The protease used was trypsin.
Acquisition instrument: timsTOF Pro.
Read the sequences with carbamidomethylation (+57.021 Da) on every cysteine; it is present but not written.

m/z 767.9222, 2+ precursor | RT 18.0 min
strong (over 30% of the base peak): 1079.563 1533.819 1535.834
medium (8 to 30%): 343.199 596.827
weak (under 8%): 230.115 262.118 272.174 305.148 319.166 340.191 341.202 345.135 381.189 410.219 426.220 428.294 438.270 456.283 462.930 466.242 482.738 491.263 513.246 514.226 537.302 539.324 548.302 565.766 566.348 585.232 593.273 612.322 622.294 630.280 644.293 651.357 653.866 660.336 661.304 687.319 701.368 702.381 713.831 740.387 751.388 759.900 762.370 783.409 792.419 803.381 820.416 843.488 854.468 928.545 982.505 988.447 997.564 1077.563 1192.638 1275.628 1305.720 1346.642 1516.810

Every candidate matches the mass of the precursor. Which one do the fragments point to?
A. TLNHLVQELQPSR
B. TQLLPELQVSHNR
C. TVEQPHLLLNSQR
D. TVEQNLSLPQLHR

B. Matched b and y ion counts: 1 for A, 12 for B, 1 for C and 1 for D.

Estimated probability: 99%
Marked peaks:
230.115	b2
343.199	b3
426.220	y3
438.270	b4-H2O
456.283	b4
513.246	y4
596.827	y10^2+
612.322	y5
740.387	y6
982.505	y8
1079.563	y9
1192.638	y10
1305.720	y11